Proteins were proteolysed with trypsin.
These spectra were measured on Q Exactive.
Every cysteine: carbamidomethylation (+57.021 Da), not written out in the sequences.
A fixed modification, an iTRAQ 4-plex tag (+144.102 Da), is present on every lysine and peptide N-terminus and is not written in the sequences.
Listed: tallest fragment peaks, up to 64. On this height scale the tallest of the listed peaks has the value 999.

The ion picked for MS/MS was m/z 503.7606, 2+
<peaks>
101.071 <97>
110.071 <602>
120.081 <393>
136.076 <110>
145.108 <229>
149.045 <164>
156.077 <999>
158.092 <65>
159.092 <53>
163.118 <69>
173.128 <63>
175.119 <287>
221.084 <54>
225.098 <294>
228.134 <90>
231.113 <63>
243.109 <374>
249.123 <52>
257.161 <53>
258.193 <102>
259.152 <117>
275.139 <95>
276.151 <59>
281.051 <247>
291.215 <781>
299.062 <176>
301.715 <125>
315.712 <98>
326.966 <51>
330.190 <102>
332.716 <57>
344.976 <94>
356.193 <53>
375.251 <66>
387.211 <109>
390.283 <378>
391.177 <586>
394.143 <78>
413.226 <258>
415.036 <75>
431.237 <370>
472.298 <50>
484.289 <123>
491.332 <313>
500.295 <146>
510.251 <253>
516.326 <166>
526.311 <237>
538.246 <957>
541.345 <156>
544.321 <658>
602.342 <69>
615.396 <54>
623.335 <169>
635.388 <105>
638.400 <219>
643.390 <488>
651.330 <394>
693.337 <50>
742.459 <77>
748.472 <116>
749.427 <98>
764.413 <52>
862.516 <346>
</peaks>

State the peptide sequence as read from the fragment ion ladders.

Neutral mass 1005.507 Da (precursor m/z 503.7606, 2+).

From a start of water plus a proton (19.018), the y ions read from the C-terminal end:
y1 156.077: +137.059 = H
y2 243.109: +87.032 = S
y3 356.193: +113.084 = L/I
Subtract the last y ion from the whole peptide (MH+): 650.32 = an open gap

b ions: N-terminus first, starting mass one proton (1.007):
b1 276.151: +275.144 = M with the terminal +144.10
b2 391.177: +115.026 = D
b3 538.246: +147.069 = F
b4 651.330: +113.084 = L/I
b5 764.413: +113.083 = L/I
Going from the last b ion to the whole peptide (MH+ minus water): 224.09 = a gap consistent with H + S

The peptide matched here is MDFILSH; its mass is calculated as 1005.508 Da. Telling L from I takes more than these masses.

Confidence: near certain, 98%
Annotation: 110.071 (imm(H)); 120.081 (imm(F)); 145.108 (whole tag); 156.077 (y(1)); 225.098 (y(2)-18); 243.109 (y(2)); 276.151 (b(1)); 356.193 (y(3)); 391.177 (b(2)); 510.251 (a(3)); 538.246 (b(3)); 623.335 (a(4)); 651.330 (b(4)); 764.413 (b(5))